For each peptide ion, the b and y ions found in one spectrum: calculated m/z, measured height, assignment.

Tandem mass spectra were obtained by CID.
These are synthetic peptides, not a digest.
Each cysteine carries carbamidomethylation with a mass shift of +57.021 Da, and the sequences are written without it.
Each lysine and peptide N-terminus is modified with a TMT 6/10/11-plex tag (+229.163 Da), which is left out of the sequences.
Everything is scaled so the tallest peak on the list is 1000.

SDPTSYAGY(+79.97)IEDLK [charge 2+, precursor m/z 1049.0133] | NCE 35
317.202 (30) [b1]
376.276 (260) [y1]
432.229 (960) [b2]
489.360 (610) [y2]
529.282 (60) [b3]
573.786 (20) [y7 2+]
604.387 (130) [y3]
630.330 (80) [b4]
690.836 (20) [y9 2+]
717.362 (90) [b5]
733.429 (100) [y4]
734.352 (50) [y10 2+]
784.876 (40) [y11 2+]
833.402 (60) [y12 2+]
846.513 (130) [y5]
880.425 (180) [b6]
890.916 (90) [y13 2+]
951.462 (340) [b7]
1008.484 (1000) [b8]
1089.543 (50) [y6]
1146.565 (180) [y7]
1217.602 (200) [y8]
1251.513 (90) [b9]
1364.597 (40) [b10]
1380.665 (130) [y9]
1467.697 (100) [y10]
1493.640 (100) [b11]
1568.745 (130) [y11]
1608.667 (360) [b12]
1665.797 (750) [y12]
1721.751 (100) [b13]
1780.824 (20) [y13]

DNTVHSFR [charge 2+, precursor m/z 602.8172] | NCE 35
175.119 (120) [y1]
273.643 (150) [y4 2+]
322.187 (110) [y2]
323.177 (30) [y5 2+]
345.197 (680) [b1]
398.711 (500) [b5 2+]
409.219 (270) [y3]
430.722 (70) [y7 2+]
442.227 (710) [b6 2+]
459.240 (170) [b2]
515.761 (240) [b7 2+]
546.278 (330) [y4]
560.288 (440) [b3]
645.347 (180) [y5]
659.356 (1000) [b4]
746.394 (250) [y6]
796.415 (590) [b5]
860.437 (970) [y7]
883.447 (260) [b6]
1030.516 (340) [b7]

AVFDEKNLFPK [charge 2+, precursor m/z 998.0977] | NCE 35
301.207 (40) [b1]
376.276 (120) [y1]
400.276 (80) [b2]
473.328 (880) [y2]
547.344 (50) [b3]
574.839 (10) [b6 2+]
602.895 (100) [y6 2+]
620.397 (170) [y3]
631.861 (80) [b7 2+]
662.371 (420) [b4]
667.416 (420) [y7 2+]
688.403 (120) [b8 2+]
724.929 (40) [y8 2+]
733.481 (60) [y4]
761.937 (240) [b9 2+]
791.414 (100) [b5]
798.464 (80) [y9 2+]
810.464 (40) [b10 2+]
847.524 (160) [y5]
1148.672 (90) [b6]
1204.782 (110) [y6]
1262.714 (170) [b7]
1333.824 (320) [y7]
1375.799 (350) [b8]
1448.851 (80) [y8]
1522.867 (1000) [b9]
1595.920 (90) [y9]
1619.920 (10) [b10]
1694.988 (40) [y10]

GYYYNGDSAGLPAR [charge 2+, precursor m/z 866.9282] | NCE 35
287.192 (43) [b1]
343.209 (65) [y3]
422.220 (75) [y9 2+]
450.255 (118) [b2]
456.293 (21) [y4]
513.314 (32) [y5]
560.773 (43) [y11 2+]
584.352 (54) [y6]
613.318 (151) [b3]
671.383 (1000) [y7]
776.382 (108) [b4]
786.410 (32) [y8]
843.432 (140) [y9]
890.425 (86) [b5]
947.446 (43) [b6]
957.475 (108) [y10]
1062.473 (839) [b7]
1120.538 (151) [y11]
1149.505 (43) [b8]
1220.542 (54) [b9]
1277.564 (108) [b10]
1283.601 (129) [y12]
1390.648 (204) [b11]
1446.665 (43) [y13]
1558.738 (75) [b13]

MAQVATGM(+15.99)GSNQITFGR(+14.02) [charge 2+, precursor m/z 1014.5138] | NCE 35
361.211 (270) [b1]
393.224 (90) [y3]
432.248 (320) [b2]
494.272 (250) [y4]
560.306 (1000) [b3]
607.356 (100) [y5]
659.375 (940) [b4]
685.330 (10) [y13 2+]
730.412 (960) [b5]
735.415 (120) [y6]
798.894 (20) [y15 2+]
831.460 (660) [b6]
834.412 (20) [y16 2+]
849.458 (150) [y7]
888.481 (290) [b7]
936.490 (160) [y8]
993.511 (520) [y9]
1035.516 (160) [b8]
1092.538 (70) [b9]
1140.547 (100) [y10]
1179.570 (90) [b10]
1197.568 (390) [y11]
1293.613 (80) [b11]
1298.616 (450) [y12]
1369.653 (610) [y13]
1421.672 (100) [b12]
1468.721 (220) [y14]
1534.755 (190) [b13]
1596.780 (110) [y15]
1635.803 (70) [b14]
1667.817 (160) [y16]
1782.872 (40) [b15]
1839.893 (70) [b16]

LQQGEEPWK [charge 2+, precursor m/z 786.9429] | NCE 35
343.254 (180) [b1]
376.276 (260) [y1]
471.313 (190) [b2]
562.355 (70) [y2]
599.371 (220) [b3]
656.393 (140) [b4]
659.408 (1000) [y3]
914.478 (790) [b6]
917.493 (60) [y5]
974.514 (250) [y6]
1011.531 (30) [b7]
1102.573 (100) [y7]
1197.610 (100) [b8]
1230.632 (140) [y8]

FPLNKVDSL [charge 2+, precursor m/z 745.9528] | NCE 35
377.239 (150) [b1]
529.842 (50) [b5 2+]
557.837 (20) [y8 2+]
579.376 (70) [b6 2+]
587.375 (30) [b3]
636.889 (1000) [b7 2+]
680.405 (70) [b8 2+]
701.418 (20) [b4]
790.487 (20) [y5]
904.530 (30) [y6]
1017.614 (10) [y7]
1114.667 (410) [y8]

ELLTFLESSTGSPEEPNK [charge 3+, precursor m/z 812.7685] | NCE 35
294.189 (10) [y3 2+]
359.213 (10) [b1]
376.276 (60) [y1]
471.758 (10) [y6 2+]
472.297 (470) [b2]
490.319 (20) [y2]
515.274 (100) [y7 2+]
543.785 (50) [y8 2+]
585.381 (90) [b3]
587.371 (1000) [y3]
594.309 (40) [y9 2+]
637.825 (20) [y10 2+]
681.341 (30) [y11 2+]
686.429 (120) [b4]
716.414 (200) [y4]
833.497 (160) [b5]
845.457 (60) [y5]
926.462 (200) [y15 2+]
942.509 (800) [y6]
946.581 (140) [b6]
1029.541 (120) [y7]
1075.624 (190) [b7]
1086.563 (160) [y8]
1162.656 (120) [b8]
1187.611 (20) [y9]
1249.688 (60) [b9]
1350.735 (50) [b10]
1407.757 (40) [b11]
1494.789 (240) [b12]

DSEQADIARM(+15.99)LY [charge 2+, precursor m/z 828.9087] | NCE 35
345.197 (143) [b1]
561.272 (143) [b3]
608.312 (214) [b9 2+]
681.830 (428) [b10 2+]
689.330 (71) [b4]
738.372 (714) [b11 2+]
760.367 (71) [b5]
782.423 (571) [y6]
875.394 (1000) [b6]
988.478 (143) [b7]
1312.620 (143) [y11]

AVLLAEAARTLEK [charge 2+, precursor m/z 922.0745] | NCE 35
301.207 (427) [b1]
376.276 (920) [y1]
400.276 (800) [b2]
473.798 (133) [y6 2+]
505.318 (267) [y2]
509.316 (160) [y7 2+]
513.360 (1000) [b3]
562.853 (120) [b9 2+]
573.838 (80) [y8 2+]
609.356 (67) [y9 2+]
613.377 (53) [b10 2+]
618.402 (213) [y3]
626.444 (867) [b4]
665.898 (173) [y10 2+]
669.919 (133) [b11 2+]
697.481 (560) [b5]
719.450 (693) [y4]
722.440 (147) [y11 2+]
734.440 (907) [b12 2+]
771.974 (240) [y12 2+]
826.524 (773) [b6]
875.551 (320) [y5]
897.561 (467) [b7]
946.588 (293) [y6]
968.598 (293) [b8]
1017.625 (747) [y7]
1124.699 (213) [b9]
1146.668 (520) [y8]
1217.705 (840) [y9]
1225.747 (173) [b10]
1330.789 (600) [y10]
1338.831 (253) [b11]
1443.873 (493) [y11]
1467.873 (813) [b12]
1542.942 (280) [y12]

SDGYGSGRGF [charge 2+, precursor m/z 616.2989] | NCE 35
317.202 (50) [b1]
432.229 (860) [b2]
489.251 (20) [b3]
505.249 (200) [b8 2+]
523.262 (20) [y5]
533.759 (60) [b9 2+]
580.284 (30) [y6]
652.314 (40) [b4]
709.335 (30) [b5]
743.347 (10) [y7]
796.367 (30) [b6]
800.369 (1000) [y8]
853.389 (30) [b7]
915.396 (50) [y9]

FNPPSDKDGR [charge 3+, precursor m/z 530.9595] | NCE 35
175.119 (20) [y1]
232.140 (420) [y2]
352.716 (150) [y4 2+]
377.239 (60) [b1]
410.230 (10) [y5 2+]
491.282 (170) [b2]
502.272 (40) [y7 2+]
550.799 (80) [y8 2+]
588.334 (20) [b3]
607.820 (80) [y9 2+]
622.856 (40) [b7 2+]
680.369 (1000) [b8 2+]
708.880 (80) [b9 2+]
772.419 (10) [b5]
887.446 (100) [b6]

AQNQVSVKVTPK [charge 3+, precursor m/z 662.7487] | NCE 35
301.207 (169) [b1]
376.276 (239) [y1]
429.266 (127) [b2]
473.328 (986) [y2]
515.855 (451) [y5 2+]
543.309 (197) [b3]
565.389 (296) [y6 2+]
574.376 (423) [y3]
608.905 (549) [y7 2+]
658.439 (113) [y8 2+]
671.367 (141) [b4]
673.445 (197) [y4]
706.935 (549) [b9 2+]
722.469 (127) [y9 2+]
757.459 (1000) [b10 2+]
770.436 (183) [b5]
779.490 (253) [y10 2+]
805.985 (28) [b11 2+]
843.519 (366) [y11 2+]
857.468 (127) [b6]
956.536 (127) [b7]
1030.703 (211) [y5]
1129.771 (14) [y6]
1216.803 (42) [y7]
1315.871 (14) [y8]
1513.910 (14) [b10]